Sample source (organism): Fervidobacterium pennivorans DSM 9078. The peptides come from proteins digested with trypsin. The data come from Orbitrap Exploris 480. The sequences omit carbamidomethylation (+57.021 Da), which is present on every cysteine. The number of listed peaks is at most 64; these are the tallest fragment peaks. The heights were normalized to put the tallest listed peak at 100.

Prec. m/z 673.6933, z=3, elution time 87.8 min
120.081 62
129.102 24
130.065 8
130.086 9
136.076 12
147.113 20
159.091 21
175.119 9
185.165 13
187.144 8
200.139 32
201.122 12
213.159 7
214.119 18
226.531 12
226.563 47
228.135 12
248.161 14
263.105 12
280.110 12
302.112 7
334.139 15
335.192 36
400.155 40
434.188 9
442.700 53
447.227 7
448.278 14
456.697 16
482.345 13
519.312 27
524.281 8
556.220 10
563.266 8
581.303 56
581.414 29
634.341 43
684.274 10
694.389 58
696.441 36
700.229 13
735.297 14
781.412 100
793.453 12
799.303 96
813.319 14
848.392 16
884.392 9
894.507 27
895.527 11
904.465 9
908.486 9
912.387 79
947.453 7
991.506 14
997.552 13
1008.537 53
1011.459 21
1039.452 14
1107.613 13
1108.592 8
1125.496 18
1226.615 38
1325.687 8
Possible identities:
#1 RIVLVDWDNDVIGTTFR	almost certain
Mods: none
Precursor mass error: -0.2 ppm
Cleavages seen: 10 of 16
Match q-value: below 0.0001
Protein match: nicotinate phosphoribosyltransferase (Ferpe_1087, H9UCE9)
Residues: 270-286
Protein's organism: Fervidobacterium pennivorans
Peptide ends: one end was not made by the enzyme
Peak labels: 175.119 is y1, 524.281 is y4, 581.303 is y5, 694.389 is y6, 793.453 is y7, 908.486 is y8, 482.345 is b4, 581.414 is b5, 696.441 is b6, 997.552 is b8, 1226.615 is b10, 1325.687 is b11, 120.081 is Imm-F, 159.091 is Imm-W